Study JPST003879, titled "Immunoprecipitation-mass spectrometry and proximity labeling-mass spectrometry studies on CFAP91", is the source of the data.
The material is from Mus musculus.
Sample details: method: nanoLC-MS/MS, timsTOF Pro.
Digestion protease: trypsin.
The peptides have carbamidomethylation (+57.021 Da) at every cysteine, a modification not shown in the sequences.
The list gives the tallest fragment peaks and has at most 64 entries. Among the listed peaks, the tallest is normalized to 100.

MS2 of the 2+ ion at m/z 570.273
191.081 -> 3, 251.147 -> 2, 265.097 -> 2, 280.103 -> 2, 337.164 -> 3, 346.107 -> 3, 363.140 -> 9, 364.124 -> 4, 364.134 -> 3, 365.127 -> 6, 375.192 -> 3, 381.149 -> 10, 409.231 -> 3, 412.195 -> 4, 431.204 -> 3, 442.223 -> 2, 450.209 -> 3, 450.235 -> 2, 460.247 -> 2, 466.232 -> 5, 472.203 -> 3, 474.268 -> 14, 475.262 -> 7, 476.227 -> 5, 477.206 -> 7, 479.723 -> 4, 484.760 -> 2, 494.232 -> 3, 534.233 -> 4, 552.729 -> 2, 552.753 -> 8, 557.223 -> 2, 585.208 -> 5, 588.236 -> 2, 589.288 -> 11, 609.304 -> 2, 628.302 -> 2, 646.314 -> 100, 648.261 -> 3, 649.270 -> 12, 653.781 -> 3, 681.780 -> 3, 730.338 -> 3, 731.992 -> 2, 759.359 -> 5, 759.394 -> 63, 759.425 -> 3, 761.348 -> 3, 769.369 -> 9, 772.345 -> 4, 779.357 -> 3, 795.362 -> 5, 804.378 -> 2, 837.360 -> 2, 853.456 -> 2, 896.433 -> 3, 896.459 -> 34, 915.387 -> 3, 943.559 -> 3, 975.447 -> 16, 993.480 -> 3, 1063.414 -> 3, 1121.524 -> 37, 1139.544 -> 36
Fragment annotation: y4+ at 474.27; y5+ +D at 589.29; y6+ +G at 646.31; y7+ +L at 759.39; y8+ +H at 896.46; b3+ +ENH at 381.15; b4+ +L at 494.23; b7+ +GDL at 779.36; y6-H2O+ at 628.30; y9-NH3+ at 993.48; b3-H2O+ at 363.14; b3-NH3+ at 364.12; b4-H2O+ at 476.23; b4-NH3+ at 477.21; b5-NH3+ at 534.23; b6-H2O+ at 648.26; b6-NH3+ at 649.27; b7-H2O+ at 761.35; HL internal at 251.15
Top hit: ENHLGDLEGR [confident, 99%]
Modifications: none
Elemental formula: C46H74N16O18
Calculated mass: 1138.5367 Da
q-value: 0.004
From protein: Cilia- and flagella-associated protein 91 (Cfap91, Q8BRC6)
Residues: 564-573
Observed mass: 1138.531 Da
Stretches of unproven order: E1-N2, E8-R10